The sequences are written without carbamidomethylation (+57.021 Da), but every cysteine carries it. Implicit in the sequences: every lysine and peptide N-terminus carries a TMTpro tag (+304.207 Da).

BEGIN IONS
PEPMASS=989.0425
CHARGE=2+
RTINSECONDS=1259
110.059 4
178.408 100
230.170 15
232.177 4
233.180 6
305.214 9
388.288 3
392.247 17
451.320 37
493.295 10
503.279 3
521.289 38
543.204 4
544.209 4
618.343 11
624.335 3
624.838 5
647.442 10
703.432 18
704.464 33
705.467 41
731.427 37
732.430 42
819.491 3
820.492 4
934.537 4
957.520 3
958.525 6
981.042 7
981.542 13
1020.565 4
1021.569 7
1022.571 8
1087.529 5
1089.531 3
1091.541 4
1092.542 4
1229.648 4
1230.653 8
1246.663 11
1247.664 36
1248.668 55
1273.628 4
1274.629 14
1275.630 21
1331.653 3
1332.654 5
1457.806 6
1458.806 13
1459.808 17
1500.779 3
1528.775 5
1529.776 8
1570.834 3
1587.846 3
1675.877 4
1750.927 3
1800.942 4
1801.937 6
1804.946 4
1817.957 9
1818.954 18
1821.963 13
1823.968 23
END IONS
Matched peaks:
ion	m/z
y1 +K	451.320
y3 +PV	647.442
y4 +G	704.464
y5 +D	819.491
y7 +SN	1020.565
y9 +PE	1246.663
b1 +S	392.247
b2 +E	521.289
b3 +P	618.343
b4 +I	731.427
b6 +PE	957.520
b9 +SND	1273.628
b2-H2O	503.279
a2	493.295
a4	703.432
internal PESND	543.204
tag ion	305.214
Proposed sequence: SEPIPESNDGPVK
Match probability: 0.99
Other possibilities: none
PTMs: only the fixed ones
Calculated mass: 1976.0712 Da
Precursor error: -0.4 ppm
Source protein: Protein disulfide-isomerase A3 (PDIA3, P30101)
Residues: 367-379
Protein's organism: Homo sapiens

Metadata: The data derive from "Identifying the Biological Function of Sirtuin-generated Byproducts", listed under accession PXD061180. The sample material stems from Homo sapiens. Experimental condition: strain: HCT116; material: cell lysate; extract: soluble fraction after 48-58 °C heat gradient; multiplexed treatments: water control, O-acetyl-ADP-ribose, ADP-ribose, nicotinamide, NAD, AMP (1 mM each). The protease used was trypsin. Recorded with HCD fragmentation (instrument: Orbitrap Fusion Lumos).